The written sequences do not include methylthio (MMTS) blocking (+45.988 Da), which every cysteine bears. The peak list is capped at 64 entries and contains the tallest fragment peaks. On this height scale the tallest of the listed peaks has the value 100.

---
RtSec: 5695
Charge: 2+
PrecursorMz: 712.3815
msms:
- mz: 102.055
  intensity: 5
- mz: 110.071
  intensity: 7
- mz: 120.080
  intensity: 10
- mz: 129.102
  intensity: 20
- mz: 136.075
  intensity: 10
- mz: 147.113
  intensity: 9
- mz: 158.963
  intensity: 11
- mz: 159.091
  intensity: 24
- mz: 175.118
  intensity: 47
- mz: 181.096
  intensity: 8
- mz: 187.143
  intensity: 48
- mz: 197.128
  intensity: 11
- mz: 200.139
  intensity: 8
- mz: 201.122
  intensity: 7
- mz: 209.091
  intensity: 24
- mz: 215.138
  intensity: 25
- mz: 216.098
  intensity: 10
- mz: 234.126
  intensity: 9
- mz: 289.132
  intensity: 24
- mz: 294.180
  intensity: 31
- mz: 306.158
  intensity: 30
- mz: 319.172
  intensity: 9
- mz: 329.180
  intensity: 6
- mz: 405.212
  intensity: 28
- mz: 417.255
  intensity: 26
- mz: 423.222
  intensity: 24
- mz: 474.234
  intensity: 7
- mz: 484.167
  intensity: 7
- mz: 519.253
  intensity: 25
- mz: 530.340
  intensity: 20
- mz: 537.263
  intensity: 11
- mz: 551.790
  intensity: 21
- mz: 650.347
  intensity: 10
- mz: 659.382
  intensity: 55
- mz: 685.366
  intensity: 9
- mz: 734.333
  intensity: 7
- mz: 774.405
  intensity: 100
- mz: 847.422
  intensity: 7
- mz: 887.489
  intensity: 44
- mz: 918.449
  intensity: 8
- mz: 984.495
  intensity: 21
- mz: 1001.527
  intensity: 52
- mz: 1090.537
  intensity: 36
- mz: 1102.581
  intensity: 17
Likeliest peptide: [Gln->pyro-Glu]-QPLTNIDEINKR 99%
Modified residues: cyclisation to pyroglutamate on the N-terminus; Elemental formula: C61H102N18O21; Calculated mass: 1422.7467 Da; Precursor mass error: +1.2 ppm; Backbone bonds with an ion: 9 of 11; Protein's organism: Saccharomyces cerevisiae; Observed mass: 1422.748 Da
Explained peaks:
m/z 102.055: imm E
m/z 175.118: y1
m/z 181.096: a2
m/z 187.143: internal LT-CO
m/z 197.128: internal LT-H2O
m/z 209.091: b2
m/z 215.138: internal LT
m/z 216.098: internal TN
m/z 294.180: a3
m/z 329.180: internal LTN
m/z 405.212: b4-H2O
m/z 417.255: y3
m/z 423.222: b4
m/z 519.253: b5-H2O
m/z 530.340: y4
m/z 537.263: b5
m/z 551.790: y9(2+)
m/z 650.347: b6
m/z 659.382: y5
m/z 774.405: y6
m/z 887.489: y7
m/z 984.495: y8-NH3
m/z 1001.527: y8
m/z 1102.581: y9

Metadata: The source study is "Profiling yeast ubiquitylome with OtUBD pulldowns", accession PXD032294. Species: Saccharomyces cerevisiae. Recorded for this sample: material: whole cell lysate, affinity pulldown eluate; medium: YPD; time: mid-exponential phase. Protein digestion was performed with trypsin. These spectra were measured on Q Exactive.